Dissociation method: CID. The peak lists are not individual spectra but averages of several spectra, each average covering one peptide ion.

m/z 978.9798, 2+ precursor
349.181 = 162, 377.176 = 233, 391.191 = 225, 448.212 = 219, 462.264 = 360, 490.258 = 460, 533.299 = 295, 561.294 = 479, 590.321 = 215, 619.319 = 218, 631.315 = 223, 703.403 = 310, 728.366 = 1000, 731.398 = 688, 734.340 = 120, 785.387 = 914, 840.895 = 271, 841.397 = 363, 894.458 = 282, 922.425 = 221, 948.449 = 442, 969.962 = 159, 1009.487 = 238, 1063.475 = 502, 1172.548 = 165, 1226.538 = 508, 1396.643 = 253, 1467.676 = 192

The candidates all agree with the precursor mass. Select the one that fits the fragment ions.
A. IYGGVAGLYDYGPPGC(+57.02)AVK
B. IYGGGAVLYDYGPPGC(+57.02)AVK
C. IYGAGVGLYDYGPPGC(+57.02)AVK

IYGGVAGLYDYGPPGC(+57.02)AVK, listed as A.

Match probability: 99%
Fragment matches: 377.176 is internal YGGV, 391.191 is b4, 462.264 is a5, 490.258 is b5, 533.299 is a6, 561.294 is b6, 631.315 is y6, 703.403 is a8, 728.366 is y7, 731.398 is b8, 734.340 is y14++, 785.387 is y8, 840.895 is y17++, 841.397 is y17++ M+1, 894.458 is b9, 922.425 is y18++, 948.449 is y9, 969.962 is parent-H2O++, 1009.487 is b10, 1063.475 is y10, 1172.548 is b11, 1226.538 is y11, 1396.643 is y13, 1467.676 is y14